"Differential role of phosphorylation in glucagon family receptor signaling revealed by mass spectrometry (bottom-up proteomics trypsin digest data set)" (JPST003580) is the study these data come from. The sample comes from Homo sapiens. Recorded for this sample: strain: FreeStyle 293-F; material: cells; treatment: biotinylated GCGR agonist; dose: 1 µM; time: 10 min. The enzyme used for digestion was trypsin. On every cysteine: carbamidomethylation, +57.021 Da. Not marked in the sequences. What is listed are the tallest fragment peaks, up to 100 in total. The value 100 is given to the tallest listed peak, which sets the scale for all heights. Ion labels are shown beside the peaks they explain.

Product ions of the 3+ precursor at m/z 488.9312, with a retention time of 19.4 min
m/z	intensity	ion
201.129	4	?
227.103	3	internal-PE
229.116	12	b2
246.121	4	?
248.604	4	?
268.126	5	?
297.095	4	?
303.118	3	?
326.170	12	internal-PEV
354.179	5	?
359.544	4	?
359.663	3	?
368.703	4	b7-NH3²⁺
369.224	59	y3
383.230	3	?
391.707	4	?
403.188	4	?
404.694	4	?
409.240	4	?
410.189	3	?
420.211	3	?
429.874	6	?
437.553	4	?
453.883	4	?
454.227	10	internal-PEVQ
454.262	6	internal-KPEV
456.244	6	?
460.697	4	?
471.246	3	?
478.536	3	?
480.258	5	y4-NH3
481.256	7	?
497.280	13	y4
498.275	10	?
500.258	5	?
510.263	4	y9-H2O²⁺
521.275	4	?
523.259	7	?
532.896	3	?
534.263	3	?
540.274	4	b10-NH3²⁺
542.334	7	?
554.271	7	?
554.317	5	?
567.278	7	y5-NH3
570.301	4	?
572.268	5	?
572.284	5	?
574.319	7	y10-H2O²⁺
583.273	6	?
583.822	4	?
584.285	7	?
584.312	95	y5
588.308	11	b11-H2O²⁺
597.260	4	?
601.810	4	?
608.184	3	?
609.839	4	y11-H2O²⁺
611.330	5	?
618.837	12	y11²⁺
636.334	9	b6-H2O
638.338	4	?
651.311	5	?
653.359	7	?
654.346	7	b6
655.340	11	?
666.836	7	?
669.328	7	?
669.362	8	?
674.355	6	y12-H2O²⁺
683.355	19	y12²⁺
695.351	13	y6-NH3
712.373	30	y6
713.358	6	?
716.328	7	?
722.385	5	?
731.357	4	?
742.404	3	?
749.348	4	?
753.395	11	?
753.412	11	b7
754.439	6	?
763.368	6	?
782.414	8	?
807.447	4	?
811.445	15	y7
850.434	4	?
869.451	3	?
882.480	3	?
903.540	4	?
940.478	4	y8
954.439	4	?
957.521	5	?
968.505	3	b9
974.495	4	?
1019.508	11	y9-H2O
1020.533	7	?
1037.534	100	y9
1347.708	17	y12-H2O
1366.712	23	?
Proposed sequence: VEAKPEVQSQPPR
Confidence: 0.99
Not ruled out: none
Modified residues: none; Formula: C63H105N19O21; Calculated monoisotopic mass: 1463.7732 Da; Share of listed intensity explained: 58%; Cleavages seen: 9 of 12; Species: Homo sapiens; Measured neutral mass: 1463.772 Da